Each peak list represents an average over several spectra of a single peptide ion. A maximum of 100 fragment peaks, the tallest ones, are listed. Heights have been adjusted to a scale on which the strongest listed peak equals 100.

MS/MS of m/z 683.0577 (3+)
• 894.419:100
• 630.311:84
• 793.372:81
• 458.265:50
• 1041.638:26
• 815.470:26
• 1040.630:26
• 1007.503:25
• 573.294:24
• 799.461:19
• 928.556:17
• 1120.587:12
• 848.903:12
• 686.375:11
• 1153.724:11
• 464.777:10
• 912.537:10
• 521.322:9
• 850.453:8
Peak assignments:
* 458.27 = y4+
* 573.29 = y5+
* 630.31 = y6+
* 793.37 = y7+
* 894.42 = y8+
* 1007.50 = y9+
* 1120.59 = y10+
* 1040.63 = b10+
* 1153.72 = b11+
* 1041.64 = b10+ isotope
Candidates, best first: {"LLKPGGTFILITYGDPSVR": "very likely"}
Formula: C96H155N23O26 | Monoisotopic mass: 2046.1514 Da | Order taken from the database: L1-I9, P16-R19

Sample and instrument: Organism(s): Zea mays. Fragmentation mode: CID.